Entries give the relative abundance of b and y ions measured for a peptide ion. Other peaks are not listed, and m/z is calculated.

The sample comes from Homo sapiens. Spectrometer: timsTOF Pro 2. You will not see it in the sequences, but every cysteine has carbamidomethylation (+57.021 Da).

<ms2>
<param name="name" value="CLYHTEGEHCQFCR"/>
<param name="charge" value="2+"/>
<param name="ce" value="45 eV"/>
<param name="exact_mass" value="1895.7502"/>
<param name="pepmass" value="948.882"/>
<moz>437.185 574.244 610.277 675.292 770.307 804.334 907.366 990.399 1093.430 1222.473 1415.547</moz>
<ab>72 55 100 70 33 46 37 31 73 29 27</ab>
<label>"b3" "b4" "y4" "b5" "y5" "b6" "y6" "b8" "y8" "y9" "b11"</label>
</ms2>

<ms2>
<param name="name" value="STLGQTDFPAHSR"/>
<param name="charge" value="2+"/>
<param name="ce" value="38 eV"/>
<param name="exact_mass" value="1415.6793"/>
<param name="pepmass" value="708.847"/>
<moz>359.193 399.210 567.300 714.368 829.395 930.443 1058.501 1115.523</moz>
<ab>50 58 51 100 52 31 45 44</ab>
<label>"b4" "y3" "y5" "y6" "y7" "y8" "y9" "y10"</label>
</ms2>

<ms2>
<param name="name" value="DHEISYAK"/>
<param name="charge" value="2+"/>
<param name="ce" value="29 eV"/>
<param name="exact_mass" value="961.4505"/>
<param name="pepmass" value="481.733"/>
<moz>253.093 382.136 468.245 495.220 581.329 582.252 710.372 816.352</moz>
<ab>67 56 49 46 100 47 43 41</ab>
<label>"b2" "b3" "y4" "b4" "y5" "b5" "y6" "b7"</label>
</ms2>